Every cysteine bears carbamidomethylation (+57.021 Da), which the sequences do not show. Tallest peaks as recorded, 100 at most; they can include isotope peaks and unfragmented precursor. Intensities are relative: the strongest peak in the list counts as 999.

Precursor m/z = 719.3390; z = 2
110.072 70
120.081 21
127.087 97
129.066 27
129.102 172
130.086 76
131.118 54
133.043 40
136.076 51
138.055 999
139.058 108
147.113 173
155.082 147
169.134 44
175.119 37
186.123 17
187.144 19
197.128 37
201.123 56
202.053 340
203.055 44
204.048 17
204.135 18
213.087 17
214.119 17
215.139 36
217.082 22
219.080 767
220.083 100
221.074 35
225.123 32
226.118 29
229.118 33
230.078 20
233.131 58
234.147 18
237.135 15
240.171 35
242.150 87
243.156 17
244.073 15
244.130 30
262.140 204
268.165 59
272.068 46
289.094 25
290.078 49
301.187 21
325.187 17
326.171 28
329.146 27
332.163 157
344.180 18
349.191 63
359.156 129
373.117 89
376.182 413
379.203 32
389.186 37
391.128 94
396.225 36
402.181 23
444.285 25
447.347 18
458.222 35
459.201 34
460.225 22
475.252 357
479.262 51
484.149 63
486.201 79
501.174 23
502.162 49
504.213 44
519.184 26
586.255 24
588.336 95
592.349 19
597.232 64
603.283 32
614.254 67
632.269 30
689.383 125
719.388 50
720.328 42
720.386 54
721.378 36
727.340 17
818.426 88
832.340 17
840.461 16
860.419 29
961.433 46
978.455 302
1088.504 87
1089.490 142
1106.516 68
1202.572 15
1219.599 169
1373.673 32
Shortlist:
1) AM(ox)LQCETIVNDK (prob. 99%)
Modifications: oxidation on M2 | Molecular formula: C58H100N16O22S2 | Monoisotopic mass: 1436.6640 Da | Error: -0.4 ppm | Share of listed intensity explained: 58% | Residues whose order the peaks leave open: A1-M2
Assigned peaks: 129.102: y1-H2O+, 130.086: y1-NH3+, 133.043: immonium C(cam), 147.113: y1+, 155.082: b2-CH4SO+, 186.123: internal-VN-CO, 187.144: internal-TI-CO, 197.128: internal-TI-H2O, 214.119: internal-VN, 215.139: internal-TI, 219.080: b2+, 220.083: b2+ M+1, 230.078: internal-ND, 242.150: internal-LQ, 243.156: internal-LQ M+1, 244.130: y2-H2O+, 262.140: y2+, 268.165: b3-CH4SO+, 289.094: internal-QC, 326.171: internal-ETI-H2O, 329.146: internal-VND, 332.163: b3+, 344.180: internal-ETI, 359.156: y3-NH3+, 373.117: internal-CET-H2O, 376.182: y3+, 389.186: internal-M(ox)LQ, 391.128: internal-CET, 396.225: b4-CH4SO+, 402.181: internal-LQC, 458.222: y4-NH3+, 460.225: b4+, 475.252: y4+, 504.213: internal-CETI, 519.184: internal-QCET, 588.336: y5+, 689.383: y6+, 818.426: y7+, 832.340: b7-H2O+, 961.433: y8-NH3+, 978.455: y8+, 1088.504: y9-H2O+, 1089.490: y9-NH3+, 1106.516: y9+, 1202.572: y10-NH3+, 1219.599: y10+

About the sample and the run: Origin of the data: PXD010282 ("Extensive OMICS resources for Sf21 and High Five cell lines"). Species listed for the study: Spodoptera frugiperda and Trichoplusia ni. Experimental condition: strain: Sf21; material: cells; extract: tryptic peptides, high pH reversed-phase prefractionated; method: MaxQuant Andromeda peak list, HCD FTMS. Peptides were generated by digestion with trypsin. Charge deconvolution was applied to those fragments whose charge was readable.